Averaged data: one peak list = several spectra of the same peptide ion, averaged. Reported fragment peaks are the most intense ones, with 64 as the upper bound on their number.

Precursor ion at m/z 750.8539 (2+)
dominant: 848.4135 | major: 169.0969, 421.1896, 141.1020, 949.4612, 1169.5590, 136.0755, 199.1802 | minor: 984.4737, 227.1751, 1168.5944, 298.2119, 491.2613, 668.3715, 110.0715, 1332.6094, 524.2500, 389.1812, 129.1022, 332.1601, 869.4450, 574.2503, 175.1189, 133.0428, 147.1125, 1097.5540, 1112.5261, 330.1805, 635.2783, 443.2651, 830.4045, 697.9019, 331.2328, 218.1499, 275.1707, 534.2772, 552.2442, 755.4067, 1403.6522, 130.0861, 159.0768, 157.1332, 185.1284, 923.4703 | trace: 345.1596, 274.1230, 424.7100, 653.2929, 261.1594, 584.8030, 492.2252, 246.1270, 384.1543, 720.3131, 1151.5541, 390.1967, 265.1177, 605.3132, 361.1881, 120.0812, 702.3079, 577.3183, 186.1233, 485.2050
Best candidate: PAYGYTPPYTDGAK
Match confidence: almost certain
Modifications: none; Chemical formula: C70H97N15O22; Theoretical neutral mass: 1499.6933 Da; Bond coverage: 10 of 13; From protein: Periplasmic oligopeptide-binding protein OppA (oppA, P23843); Residues: 339-352
Marked peaks: y1-H2O 129.1022, y1-NH3 130.0861, imm(Y) 136.0755, a2 141.1020, y1 147.1125, b2 169.0969, y2 218.1499, internal YT 265.1177, y3 275.1707, b3 332.1601, a4 361.1881, internal YGY 384.1543, b4 389.1812, y4 390.1967, y8²⁺ 424.7100, internal YGYT 485.2050, a5 524.2500, b5 552.2442, internal PPYTD 574.2503, b6-H2O 635.2783, b6 653.2929, y8-H2O 830.4045, y8 848.4135, y9 949.4612, y10 1112.5261, y12 1332.6094, y13 1403.6522

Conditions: The sample material stems from Escherichia coli. Frag. method: HCD.